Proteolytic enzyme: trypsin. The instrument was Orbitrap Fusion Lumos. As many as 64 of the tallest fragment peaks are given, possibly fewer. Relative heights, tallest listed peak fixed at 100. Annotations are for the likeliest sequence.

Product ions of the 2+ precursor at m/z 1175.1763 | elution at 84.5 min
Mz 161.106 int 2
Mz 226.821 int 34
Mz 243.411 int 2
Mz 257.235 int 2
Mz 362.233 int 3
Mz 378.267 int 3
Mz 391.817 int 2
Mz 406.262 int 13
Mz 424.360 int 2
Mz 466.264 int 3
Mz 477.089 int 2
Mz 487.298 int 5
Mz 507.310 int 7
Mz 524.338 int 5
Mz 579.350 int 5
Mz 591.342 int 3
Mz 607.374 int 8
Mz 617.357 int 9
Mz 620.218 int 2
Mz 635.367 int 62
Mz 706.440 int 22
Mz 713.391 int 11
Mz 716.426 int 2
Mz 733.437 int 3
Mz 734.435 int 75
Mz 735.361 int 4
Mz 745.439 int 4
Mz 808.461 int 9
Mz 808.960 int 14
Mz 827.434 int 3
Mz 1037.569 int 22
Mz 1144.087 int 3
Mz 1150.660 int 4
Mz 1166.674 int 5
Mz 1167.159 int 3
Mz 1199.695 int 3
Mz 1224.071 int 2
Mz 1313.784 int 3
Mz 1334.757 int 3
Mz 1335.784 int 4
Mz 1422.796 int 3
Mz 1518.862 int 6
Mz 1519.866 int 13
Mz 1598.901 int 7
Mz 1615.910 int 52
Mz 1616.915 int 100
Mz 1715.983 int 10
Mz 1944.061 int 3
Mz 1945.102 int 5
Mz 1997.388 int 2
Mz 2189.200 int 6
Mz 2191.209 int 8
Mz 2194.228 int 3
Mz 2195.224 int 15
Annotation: a1 at 378.267 | b1 at 406.262 | int(PPSAL) at 466.264 | y4 at 487.298 | b2 at 507.310 | int(PPSALL) at 579.350 | a3 at 607.374 | b3-18 at 617.357 | b3 at 635.367 | a4 at 706.440 | y6 at 713.391 | b4-18 at 716.426 | b4 at 734.435 | y15(2+) at 808.461 | y15(2+) iso1 at 808.960 | y7 at 827.434 | y9 at 1037.569 | y10 at 1150.660 | prec-17(2+) at 1166.674 | b9 at 1199.695 | y14 at 1518.862 | y15-17 at 1598.901 | y15 at 1615.910 | y15 iso1 at 1616.915 | b14-18 at 1715.983
Proposed peptide: [TMTpro]-TTQVPPSALLPLNPEQLAR (confidence 99%)
PTMs: a TMTpro tag on the N-terminus | Chemical formula: C99[13C]7H178N26[15N]2O31 | Theoretical neutral mass: 2348.3388 Da | Mass error: -0.3 ppm | Cleavages seen: 10 of 18 | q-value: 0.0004